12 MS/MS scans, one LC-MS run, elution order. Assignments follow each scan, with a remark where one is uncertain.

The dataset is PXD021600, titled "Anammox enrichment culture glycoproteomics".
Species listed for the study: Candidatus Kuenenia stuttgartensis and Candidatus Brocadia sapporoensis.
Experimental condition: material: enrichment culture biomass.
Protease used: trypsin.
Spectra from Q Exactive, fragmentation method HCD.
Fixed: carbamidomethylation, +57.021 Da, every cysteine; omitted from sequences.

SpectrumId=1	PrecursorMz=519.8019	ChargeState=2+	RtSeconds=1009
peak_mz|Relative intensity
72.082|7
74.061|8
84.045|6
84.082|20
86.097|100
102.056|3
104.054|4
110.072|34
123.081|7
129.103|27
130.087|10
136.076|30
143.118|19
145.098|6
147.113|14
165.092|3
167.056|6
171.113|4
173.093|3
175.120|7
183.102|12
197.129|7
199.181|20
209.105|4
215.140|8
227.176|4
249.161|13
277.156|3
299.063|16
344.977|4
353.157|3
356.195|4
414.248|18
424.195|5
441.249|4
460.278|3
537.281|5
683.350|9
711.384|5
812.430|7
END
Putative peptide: ILTNHALEK (confidence 99%)
Annotation:
ion	m/z
imm(T)	74.061
imm(E-H2O)	84.045
imm(K-NH3)	84.082
imm(L/I)	86.097
imm(E)	102.056
imm(H)	110.072
y(1)-H2O	129.103
y(1)-NH3	130.087
y(1)	147.113
int LT-H2O	197.129
a(2)	199.181
int HA	209.105
int LT	215.140
b(2)	227.176
int TNH	353.157
y(6)²⁺	356.195
int TNHA	424.195
y(4)	460.278
y(6)	711.384
y(7)	812.430

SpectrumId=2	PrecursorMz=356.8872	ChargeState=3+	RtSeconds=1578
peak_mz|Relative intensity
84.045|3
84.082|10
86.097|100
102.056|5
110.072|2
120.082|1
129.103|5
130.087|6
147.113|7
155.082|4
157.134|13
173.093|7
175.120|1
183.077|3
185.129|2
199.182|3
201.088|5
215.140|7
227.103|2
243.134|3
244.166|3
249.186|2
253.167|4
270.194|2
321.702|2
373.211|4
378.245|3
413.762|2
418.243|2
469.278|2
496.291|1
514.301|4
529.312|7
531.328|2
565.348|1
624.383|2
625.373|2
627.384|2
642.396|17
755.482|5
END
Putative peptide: IEAIIRPEK (confidence 99%)
Annotation:
ion	m/z
imm(E-H2O)	84.045
imm(K-NH3)	84.082
imm(L/I)	86.097
imm(E)	102.056
y(1)-H2O	129.103
y(1)-NH3	130.087
y(1)	147.113
int AI-CO	157.134
int EA-CO	173.093
int EA-H2O	183.077
int AI	185.129
int EA	201.088
a(2)	215.140
int PE	227.103
b(2)	243.134
int IR	270.194
y(5)²⁺	321.702
y(3)	373.211
y(6)²⁺	378.245
y(7)²⁺	413.762
y(8)-H2O²⁺	469.278
int IRPE	496.291
y(4)	529.312
y(5)-H2O	624.383
y(5)-NH3	625.373
y(5)	642.396
y(6)	755.482

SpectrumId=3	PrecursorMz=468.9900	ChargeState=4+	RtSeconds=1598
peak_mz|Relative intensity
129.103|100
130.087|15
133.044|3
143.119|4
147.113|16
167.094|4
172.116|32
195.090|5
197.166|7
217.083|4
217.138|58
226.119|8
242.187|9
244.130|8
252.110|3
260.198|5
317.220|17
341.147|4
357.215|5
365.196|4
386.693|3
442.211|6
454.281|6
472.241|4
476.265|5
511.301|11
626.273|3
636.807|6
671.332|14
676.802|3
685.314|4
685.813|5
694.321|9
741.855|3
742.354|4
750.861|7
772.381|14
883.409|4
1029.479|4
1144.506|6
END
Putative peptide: MLKIDKDEQTCGHGLK (confidence 99%)
Annotation:
ion	m/z
y(1)-H2O	129.103
y(1)-NH3	130.087
imm(C(cam))	133.044
y(1)	147.113
int GH-CO	167.094
int GH	195.090
a(2)	217.138
y(2)-H2O	242.187
int DK	244.130
int GHG	252.110
y(2)	260.198
y(3)	317.220
int KID	357.215
int GHGL	365.196
y(7)²⁺	386.693
y(8)-NH3²⁺	442.211
y(4)	454.281
int IDKD	472.241
y(5)	511.301
y(11)²⁺	636.807
y(6)	671.332
y(12)-H2O²⁺	685.314
y(12)-NH3²⁺	685.813
y(12)²⁺	694.321
y(13)-H2O²⁺	741.855
y(13)-NH3²⁺	742.354
y(13)²⁺	750.861
y(7)	772.381
y(8)-NH3	883.409
y(9)	1029.479
y(10)	1144.506

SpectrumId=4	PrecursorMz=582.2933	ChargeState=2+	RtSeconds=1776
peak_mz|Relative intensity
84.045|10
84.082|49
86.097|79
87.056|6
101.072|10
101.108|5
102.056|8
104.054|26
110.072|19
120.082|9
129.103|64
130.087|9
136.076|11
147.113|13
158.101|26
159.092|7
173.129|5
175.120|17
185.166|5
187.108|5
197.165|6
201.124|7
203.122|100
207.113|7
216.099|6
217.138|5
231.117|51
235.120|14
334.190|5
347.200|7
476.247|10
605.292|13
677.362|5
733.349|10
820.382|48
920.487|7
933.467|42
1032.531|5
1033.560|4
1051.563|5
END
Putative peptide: MVISQEEATR (confidence 99%)
Annotation:
ion	m/z
imm(E-H2O)	84.045
imm(L/I)	86.097
imm(Q)	101.072
imm(E)	102.056
imm(M)	104.054
int IS-CO	173.129
y(1)	175.120
int IS	201.124
a(2)	203.122
int SQ	216.099
b(2)	231.117
y(4)	476.247
y(5)	605.292
y(6)	733.349
y(7)	820.382
y(8)	933.467
y(9)	1032.531

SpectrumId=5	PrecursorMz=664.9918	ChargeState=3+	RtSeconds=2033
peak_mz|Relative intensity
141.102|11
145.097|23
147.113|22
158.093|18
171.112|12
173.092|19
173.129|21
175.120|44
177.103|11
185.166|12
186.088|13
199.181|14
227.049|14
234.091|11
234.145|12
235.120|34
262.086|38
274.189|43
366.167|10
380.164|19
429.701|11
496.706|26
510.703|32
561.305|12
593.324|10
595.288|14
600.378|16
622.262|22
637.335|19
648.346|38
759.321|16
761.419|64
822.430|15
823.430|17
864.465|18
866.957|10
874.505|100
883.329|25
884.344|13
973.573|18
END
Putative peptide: TCPHDSANHVILSGTEVR (confidence 99%)
Annotation:
ion	m/z
y(1)-NH3	158.093
y(1)	175.120
int AN	186.088
a(2)	234.091
int PH	235.120
b(2)	262.086
y(2)	274.189
b(9)²⁺	510.703
y(5)	561.305
int PHDSAN	622.262
y(7)	761.419
y(8)	874.505
y(9)	973.573

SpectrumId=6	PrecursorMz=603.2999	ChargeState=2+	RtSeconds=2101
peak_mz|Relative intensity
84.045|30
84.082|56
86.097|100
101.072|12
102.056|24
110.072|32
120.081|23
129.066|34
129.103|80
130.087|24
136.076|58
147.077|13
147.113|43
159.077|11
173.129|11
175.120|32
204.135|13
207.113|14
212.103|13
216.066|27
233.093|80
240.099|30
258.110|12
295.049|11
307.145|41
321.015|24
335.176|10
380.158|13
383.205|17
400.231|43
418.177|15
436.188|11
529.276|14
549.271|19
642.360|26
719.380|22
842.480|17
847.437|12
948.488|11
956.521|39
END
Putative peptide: EQTGAGILECK (confidence 99%)
Annotation:
ion	m/z
imm(E-H2O)	84.045
imm(K-NH3)	84.082
imm(L/I)	86.097
imm(Q)	101.072
a(1)	102.056
y(1)-H2O	129.103
y(1)-NH3	130.087
y(1)	147.113
b(2)-H2O	240.099
b(2)	258.110
y(2)	307.145
y(3)-H2O	418.177
y(3)	436.188
y(4)	549.271
y(6)	719.380
y(8)	847.437
y(9)	948.488

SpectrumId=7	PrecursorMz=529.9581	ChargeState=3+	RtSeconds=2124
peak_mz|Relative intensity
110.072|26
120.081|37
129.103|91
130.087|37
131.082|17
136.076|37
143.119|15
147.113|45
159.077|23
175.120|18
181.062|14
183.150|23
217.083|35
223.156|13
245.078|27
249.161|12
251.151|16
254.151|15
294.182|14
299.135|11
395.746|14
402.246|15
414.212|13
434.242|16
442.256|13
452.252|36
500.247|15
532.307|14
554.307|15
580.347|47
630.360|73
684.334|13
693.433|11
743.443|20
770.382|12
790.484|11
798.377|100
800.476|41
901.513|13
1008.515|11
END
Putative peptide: DEVRPSNPIKGTFK (confidence 99%)
Annotation:
ion	m/z
imm(F)	120.081
y(1)-H2O	129.103
y(1)-NH3	130.087
int GT-CO	131.082
y(1)	147.113
int GT	159.077
a(2)	217.083
b(2)	245.078
y(2)	294.182
int PSN	299.135
y(7)²⁺	395.746
y(4)-H2O	434.242
y(4)	452.252
b(4)	500.247
y(5)	580.347
b(6)	684.334
y(6)	693.433
a(7)	770.382
y(7)	790.484
b(7)	798.377
b(9)	1008.515

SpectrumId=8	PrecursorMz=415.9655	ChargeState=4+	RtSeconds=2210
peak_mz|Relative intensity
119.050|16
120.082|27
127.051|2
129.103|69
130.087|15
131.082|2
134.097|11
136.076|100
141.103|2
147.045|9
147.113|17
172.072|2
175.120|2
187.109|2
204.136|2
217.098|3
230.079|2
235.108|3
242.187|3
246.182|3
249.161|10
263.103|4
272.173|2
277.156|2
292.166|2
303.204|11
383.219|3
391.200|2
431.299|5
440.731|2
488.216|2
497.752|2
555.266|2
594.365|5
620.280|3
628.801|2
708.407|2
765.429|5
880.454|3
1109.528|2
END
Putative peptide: YLKFDNDGNYKGVK (confidence 99%)
Annotation:
ion	m/z
imm(F)	120.082
y(1)-H2O	129.103
y(1)-NH3	130.087
imm(Y)	136.076
y(1)	147.113
int GN	172.072
int DN	230.079
int FD-CO	235.108
int LK	242.187
y(2)	246.182
a(2)	249.161
int FD	263.103
b(2)	277.156
int YK	292.166
y(3)	303.204
y(7)²⁺	383.219
b(6)²⁺	391.200
y(4)	431.299
y(8)²⁺	440.731
y(9)²⁺	497.752
y(10)²⁺	555.266
y(5)	594.365
y(11)²⁺	628.801
y(6)	708.407
y(7)	765.429
y(8)	880.454
y(10)	1109.528

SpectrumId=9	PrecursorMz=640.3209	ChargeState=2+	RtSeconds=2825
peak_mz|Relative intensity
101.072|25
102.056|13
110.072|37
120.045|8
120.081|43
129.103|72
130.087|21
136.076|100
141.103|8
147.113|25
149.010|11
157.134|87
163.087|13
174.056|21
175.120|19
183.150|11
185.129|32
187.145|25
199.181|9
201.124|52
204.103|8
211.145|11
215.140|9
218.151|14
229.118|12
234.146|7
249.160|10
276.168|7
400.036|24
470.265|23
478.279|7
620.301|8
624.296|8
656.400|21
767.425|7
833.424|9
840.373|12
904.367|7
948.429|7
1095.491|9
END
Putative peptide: AIFDNVNTETR (confidence 99%)
Annotation:
ion	m/z
imm(E)	102.056
imm(F)	120.081
a(2)	157.134
y(1)	175.120
b(2)	185.129
y(2)	276.168
y(5)	620.301
y(7)	833.424
y(8)	948.429
y(9)	1095.491

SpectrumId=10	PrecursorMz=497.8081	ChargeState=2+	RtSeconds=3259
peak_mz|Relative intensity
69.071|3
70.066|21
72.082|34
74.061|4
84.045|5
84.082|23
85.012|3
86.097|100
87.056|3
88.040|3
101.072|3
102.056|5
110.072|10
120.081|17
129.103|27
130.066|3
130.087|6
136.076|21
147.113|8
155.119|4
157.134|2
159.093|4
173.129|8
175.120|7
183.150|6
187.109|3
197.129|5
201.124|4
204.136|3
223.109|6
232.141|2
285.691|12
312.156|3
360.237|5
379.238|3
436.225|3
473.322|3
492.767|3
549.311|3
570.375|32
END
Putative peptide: [Gln->pyro-Glu]-QLSIPIKGR (confidence 99%)
Annotation:
ion	m/z
imm(P)	70.066
a(1)	84.045
imm(K-NH3)	84.082
imm(L/I)	86.097
imm(Q)	101.072
int LS-CO	173.129
y(1)	175.120
a(2)	197.129
int LS	201.124
y(2)	232.141
y(5)²⁺	285.691
b(3)	312.156
y(3)	360.237
y(4)	473.322
y(5)	570.375

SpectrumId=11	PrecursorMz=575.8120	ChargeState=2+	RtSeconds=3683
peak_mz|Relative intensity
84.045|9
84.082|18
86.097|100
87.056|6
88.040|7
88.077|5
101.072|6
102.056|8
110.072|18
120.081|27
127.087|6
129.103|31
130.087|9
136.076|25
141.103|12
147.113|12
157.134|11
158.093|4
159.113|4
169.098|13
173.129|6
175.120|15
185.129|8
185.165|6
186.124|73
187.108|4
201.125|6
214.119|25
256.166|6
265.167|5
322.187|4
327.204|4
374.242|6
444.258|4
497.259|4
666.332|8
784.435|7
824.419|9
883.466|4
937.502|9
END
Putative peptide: NVLSAYENLK (confidence 90%)
Annotation:
ion	m/z
imm(E-H2O)	84.045
imm(K-NH3)	84.082
imm(L/I)	86.097
a(1)	87.056
imm(E)	102.056
y(1)-H2O	129.103
y(1)-NH3	130.087
imm(Y)	136.076
y(1)	147.113
int LS-CO	173.129
a(2)	186.124
int LS	201.125
b(2)	214.119
b(3)	327.204
y(3)	374.242
y(7)	824.419
y(8)	937.502

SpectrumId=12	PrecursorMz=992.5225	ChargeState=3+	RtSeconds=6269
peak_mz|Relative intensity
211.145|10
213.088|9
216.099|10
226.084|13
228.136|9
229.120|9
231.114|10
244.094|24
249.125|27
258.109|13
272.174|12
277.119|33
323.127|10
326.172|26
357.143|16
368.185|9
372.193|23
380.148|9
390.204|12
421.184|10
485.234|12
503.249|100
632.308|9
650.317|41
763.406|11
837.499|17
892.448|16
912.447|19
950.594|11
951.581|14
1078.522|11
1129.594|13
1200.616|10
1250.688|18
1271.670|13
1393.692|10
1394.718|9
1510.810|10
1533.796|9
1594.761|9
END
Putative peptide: SSSAPLDVTGLSDIVYVAAGESHSLAITSK (confidence 60%)
Annotation:
ion	m/z
b(3)-H2O	244.094
y(11)	1129.594
y(12)	1200.616
y(13)	1271.670
y(15)	1533.796